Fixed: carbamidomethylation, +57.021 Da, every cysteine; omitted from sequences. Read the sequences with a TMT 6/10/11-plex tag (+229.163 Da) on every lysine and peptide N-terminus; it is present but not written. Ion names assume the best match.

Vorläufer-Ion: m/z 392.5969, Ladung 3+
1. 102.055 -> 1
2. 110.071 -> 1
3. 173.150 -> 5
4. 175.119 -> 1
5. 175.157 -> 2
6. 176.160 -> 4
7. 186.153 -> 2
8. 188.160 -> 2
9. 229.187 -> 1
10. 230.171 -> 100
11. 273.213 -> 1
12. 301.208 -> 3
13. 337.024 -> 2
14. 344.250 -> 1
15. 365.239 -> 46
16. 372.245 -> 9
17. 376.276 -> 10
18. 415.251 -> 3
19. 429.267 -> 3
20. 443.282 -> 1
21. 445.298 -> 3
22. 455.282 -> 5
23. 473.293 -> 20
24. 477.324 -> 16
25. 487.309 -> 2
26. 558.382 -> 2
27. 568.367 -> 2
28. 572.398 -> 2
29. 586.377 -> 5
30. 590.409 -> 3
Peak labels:
ion	m/z
y1 +K	376.276
y2 +T	477.324
y3 +L	590.409
b1 +A	301.208
b2 +A	372.245
b3 +T	473.293
b4 +I	586.377
y3-H2O	572.398
b3-H2O	455.282
b4-H2O	568.367
a1	273.213
a2	344.250
a3	445.298
a4	558.382
intact tag	230.171
Rank 1: AATILTK
Probability: 0.99
Elemental formula: C48[13C]8H100N10[15N]2O14; Monoisotopic mass: 1174.7691 Da; Intensity explained: 71%; Cleavages seen: 6 of 6; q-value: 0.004; Protein: Condensin complex subunit 2 (NCAPH, Q15003); Location: 489-495; Observed mass: 1174.769 Da

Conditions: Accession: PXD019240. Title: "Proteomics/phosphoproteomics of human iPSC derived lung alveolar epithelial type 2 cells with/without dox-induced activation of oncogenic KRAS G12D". Taxon: Homo sapiens. Sample conditions: strain: iPSC line with NKX2-1 GFP and SFTPC tdTomato reporters; material: iPSC-derived alveolar epithelial type 2 cells; genotype: doxycycline-inducible KRAS G12D in AAVS1; extract: whole proteome; tmt mix: doxycycline vs vehicle. Proteins were proteolysed with trypsin. The instrument used was Q Exactive HF-X. The peak lists were processed by MaxQuant, which moves fragments of known charge to their 1+ m/z.